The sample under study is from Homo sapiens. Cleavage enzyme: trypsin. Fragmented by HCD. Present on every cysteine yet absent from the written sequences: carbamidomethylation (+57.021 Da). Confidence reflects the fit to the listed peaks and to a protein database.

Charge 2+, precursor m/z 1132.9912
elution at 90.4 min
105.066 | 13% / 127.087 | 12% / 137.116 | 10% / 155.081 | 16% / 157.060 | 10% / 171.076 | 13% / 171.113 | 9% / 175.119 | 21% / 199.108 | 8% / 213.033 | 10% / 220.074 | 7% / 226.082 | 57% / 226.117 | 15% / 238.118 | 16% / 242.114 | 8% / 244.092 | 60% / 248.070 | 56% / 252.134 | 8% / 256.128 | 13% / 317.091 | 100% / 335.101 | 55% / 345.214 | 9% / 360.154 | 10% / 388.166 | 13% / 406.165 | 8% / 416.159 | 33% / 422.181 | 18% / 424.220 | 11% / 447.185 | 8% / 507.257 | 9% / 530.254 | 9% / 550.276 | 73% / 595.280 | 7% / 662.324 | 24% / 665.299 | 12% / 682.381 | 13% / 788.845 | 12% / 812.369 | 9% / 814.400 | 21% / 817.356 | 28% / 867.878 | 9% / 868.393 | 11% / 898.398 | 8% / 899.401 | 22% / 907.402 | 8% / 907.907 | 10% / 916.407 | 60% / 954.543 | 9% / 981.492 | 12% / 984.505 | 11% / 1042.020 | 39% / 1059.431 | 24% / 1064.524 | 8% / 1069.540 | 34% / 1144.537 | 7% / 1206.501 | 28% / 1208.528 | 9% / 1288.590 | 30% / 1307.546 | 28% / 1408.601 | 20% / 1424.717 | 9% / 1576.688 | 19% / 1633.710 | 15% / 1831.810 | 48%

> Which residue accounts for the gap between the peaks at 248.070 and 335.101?
The separation is 87.031, consistent with serine (S) at residue mass 87.032.

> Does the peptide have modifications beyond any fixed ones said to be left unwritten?
None.

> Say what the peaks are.
127.087,GP-CO internal
155.081,GP internal
171.113,PT-CO internal
175.119,y1
199.108,PT internal
220.074,a2
226.117,GPA internal
238.118,PTG-H2O internal
248.070,b2
256.128,PTG internal
317.091,b3-H2O
335.101,b3
416.159,b4-H2O
422.181,y3
424.220,PTGPA internal
550.276,y4
665.299,y5
788.845,y13++
812.369,y6
817.356,y14++
867.878,y15++
899.401,y7
907.402,y16-H2O++
907.907,y16-H2O++ M+1
916.407,y16++
1059.431,y8
1206.501,y9
1307.546,y10
1408.601,y11
1576.688,y13
1633.710,y14
1831.810,y16

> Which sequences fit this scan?
SCSVPTGPATTFCSFDKSCR
Estimated probability: 0.99

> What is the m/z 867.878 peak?
m/z 867.878 is identified as y15++, representing the last 15 residues (TGPATTFCSFDKSCR), charge 2+.

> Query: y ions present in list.
y1, y3, y4, y5, y6, y7, y8, y9, y10, y11, y13, y14, y15 and y16.